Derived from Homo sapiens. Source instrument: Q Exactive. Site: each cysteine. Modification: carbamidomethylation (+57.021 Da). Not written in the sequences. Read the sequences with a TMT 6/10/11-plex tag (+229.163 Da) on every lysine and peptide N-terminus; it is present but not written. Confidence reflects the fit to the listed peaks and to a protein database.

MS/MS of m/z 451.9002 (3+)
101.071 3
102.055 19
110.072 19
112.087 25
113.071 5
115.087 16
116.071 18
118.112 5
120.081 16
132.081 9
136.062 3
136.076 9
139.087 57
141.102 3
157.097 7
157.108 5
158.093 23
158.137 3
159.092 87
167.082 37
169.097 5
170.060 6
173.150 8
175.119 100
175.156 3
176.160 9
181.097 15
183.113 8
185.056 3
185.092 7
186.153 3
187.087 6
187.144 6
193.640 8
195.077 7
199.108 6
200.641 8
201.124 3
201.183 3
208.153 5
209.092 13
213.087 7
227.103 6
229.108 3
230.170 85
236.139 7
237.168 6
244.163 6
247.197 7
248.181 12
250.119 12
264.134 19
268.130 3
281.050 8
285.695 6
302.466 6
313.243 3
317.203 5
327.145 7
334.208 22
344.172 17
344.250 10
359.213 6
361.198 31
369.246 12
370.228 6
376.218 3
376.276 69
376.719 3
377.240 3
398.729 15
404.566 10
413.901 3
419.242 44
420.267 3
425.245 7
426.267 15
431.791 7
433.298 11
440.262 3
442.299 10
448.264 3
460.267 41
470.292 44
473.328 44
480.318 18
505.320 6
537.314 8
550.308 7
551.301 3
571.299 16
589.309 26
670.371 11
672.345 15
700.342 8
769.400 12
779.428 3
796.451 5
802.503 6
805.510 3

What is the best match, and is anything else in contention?
RTPT[Phospho]EVWR
How sure: high
Alternatives: none found

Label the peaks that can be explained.
102.055 imm(E), 112.087 imm(R-NH3), 157.108 y1-H2O, 158.093 y1-NH3, 159.092 imm(W), 175.119 y1, 193.640 b1^2, 230.170 intact tag, 244.163 b2^2, 334.208 b4-H3PO4^2, 344.172 y2-NH3, 361.198 y2, 398.729 b5-H3PO4^2, 419.242 p-H3PO4^3, 448.264 b6-H3PO4^2, 460.267 y3, 470.292 b2-NH3, 571.299 y4-H2O, 589.309 y4, 672.345 y5-H3PO4, 769.400 y6-H3PO4, 796.451 b5-H3PO4